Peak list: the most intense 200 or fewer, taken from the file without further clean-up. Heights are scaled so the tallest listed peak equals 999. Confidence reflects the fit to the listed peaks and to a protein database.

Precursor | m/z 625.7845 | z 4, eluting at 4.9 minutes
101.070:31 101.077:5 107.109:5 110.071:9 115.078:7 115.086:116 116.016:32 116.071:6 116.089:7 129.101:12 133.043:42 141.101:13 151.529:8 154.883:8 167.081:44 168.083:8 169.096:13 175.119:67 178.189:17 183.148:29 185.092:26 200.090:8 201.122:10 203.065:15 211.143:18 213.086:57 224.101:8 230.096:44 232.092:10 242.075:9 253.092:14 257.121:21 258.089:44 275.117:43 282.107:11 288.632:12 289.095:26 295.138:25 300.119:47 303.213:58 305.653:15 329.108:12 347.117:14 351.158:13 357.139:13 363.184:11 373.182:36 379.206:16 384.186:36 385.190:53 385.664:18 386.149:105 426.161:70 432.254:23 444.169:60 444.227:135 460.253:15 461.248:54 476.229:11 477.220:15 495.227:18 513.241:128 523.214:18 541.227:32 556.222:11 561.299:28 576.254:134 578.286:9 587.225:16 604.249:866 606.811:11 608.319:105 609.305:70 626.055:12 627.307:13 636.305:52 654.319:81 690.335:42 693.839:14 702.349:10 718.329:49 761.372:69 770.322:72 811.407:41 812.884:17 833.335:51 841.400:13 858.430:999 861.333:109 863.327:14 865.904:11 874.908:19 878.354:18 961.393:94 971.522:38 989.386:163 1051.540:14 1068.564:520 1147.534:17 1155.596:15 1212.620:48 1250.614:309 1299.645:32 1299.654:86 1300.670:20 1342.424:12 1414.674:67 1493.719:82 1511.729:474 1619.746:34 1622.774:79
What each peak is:
y_1 175.119
y_2 303.213
y_3 432.254
y_4 561.299
y_5 690.335
y_6 761.372
y_7 858.430
y_8 971.522
y_9 1068.564
y_10 1155.596
y_11 1212.620
y_11++ 606.811
y_12 1299.654
y_13 1414.674
y_14 1511.729
b_3 373.182
b_5 604.249
b_6++ 351.158
b_7 861.333
b_8 989.386
y_7-NH3 841.400
y_9-NH3 1051.540
y_14-H2O 1493.719
y_15-NH3 1622.774
b_5-NH3 587.225
a_5 576.254
a_7 833.335
a_8 961.393
internal-PA-CO 141.101
internal-SP-H2O 167.081
internal-PA 169.096
internal-PL-CO 183.148
internal-SP 185.092
internal-DS 203.065
internal-PL 211.143
internal-PD 213.086
internal-C(cam)P-CO 230.096
internal-SGS 232.092
internal-C(cam)P 258.089
internal-PDS-H2O 282.107
internal-C(cam)Q 289.095
internal-PDS 300.119
internal-DSGS 347.117
internal-PDSG 357.139
internal-PC(cam)Q 386.149
internal-PDSGS 444.169
internal-PDSGSP 541.227
internal-PAEEE 556.222
immonium Q 101.070
immonium C(cam) 133.043
internal-SP-H2O iso1 168.083
Matches:
* RSEAC(cam)PC(cam)QPDSGSPLPAEEEKR (confident, 99%)
PTMs: carbamidomethylation on C5 and carbamidomethylation on C7 | Elemental formula: C100H162N32O39S2 | Monoisotopic mass: 2499.1118 Da | Mass error: -1.2 ppm | Backbone bonds with an ion: 18 of 21

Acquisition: Cell line proteomes, likely fractionated for deep coverage and in part stable isotope labelled; LC-MS/MS on Orbitrap Fusion Lumos; reprocessed with MaxQuant. Digestion was done with trypsin. Instrument of acquisition: Orbitrap Fusion Lumos.